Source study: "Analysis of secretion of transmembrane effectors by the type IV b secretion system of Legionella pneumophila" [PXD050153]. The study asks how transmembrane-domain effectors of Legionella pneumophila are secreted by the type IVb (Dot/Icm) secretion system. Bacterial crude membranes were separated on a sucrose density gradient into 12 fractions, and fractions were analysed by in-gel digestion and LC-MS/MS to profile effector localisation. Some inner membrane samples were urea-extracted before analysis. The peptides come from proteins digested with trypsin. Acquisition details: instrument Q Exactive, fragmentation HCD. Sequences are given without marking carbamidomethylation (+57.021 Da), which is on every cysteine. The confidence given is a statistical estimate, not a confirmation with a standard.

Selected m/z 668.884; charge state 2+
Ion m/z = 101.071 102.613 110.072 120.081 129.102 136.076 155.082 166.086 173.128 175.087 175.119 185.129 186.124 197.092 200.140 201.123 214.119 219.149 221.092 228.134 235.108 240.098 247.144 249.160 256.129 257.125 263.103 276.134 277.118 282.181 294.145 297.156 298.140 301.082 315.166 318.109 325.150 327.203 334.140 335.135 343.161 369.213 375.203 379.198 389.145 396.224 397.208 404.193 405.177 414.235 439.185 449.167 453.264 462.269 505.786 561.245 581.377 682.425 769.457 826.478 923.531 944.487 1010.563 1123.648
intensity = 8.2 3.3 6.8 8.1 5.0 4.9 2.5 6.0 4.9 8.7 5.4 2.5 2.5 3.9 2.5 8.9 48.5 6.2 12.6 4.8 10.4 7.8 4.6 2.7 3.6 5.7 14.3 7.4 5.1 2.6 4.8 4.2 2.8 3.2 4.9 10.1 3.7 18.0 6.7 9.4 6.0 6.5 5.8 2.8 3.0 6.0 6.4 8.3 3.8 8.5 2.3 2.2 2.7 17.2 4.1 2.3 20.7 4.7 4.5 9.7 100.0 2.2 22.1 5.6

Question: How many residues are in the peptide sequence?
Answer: Peptide length = 13 residues.

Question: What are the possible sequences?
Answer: VNLSPGSTPPVIR
Assignment confidence: firm

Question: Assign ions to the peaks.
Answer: 175.119 is y1; 581.377 is y5; 682.425 is y6; 769.457 is y7; 826.478 is y8; 923.531 is y9; 462.269 is y9(2+); 1010.563 is y10; 505.786 is y10(2+); 1123.648 is y11; 214.119 is b2; 327.203 is b3; 414.235 is b4; 453.264 is y9-H2O(2+); 197.092 is b2-NH3; 396.224 is b4-H2O; 397.208 is b4-NH3; 186.124 is a2; 155.082 is internal PG; 173.128 is internal LS-CO; 200.140 is internal NL-CO; 201.123 is internal LS; 228.134 is internal NL; 297.156 is internal NLS-H2O; 315.166 is internal NLS; 343.161 is internal PGST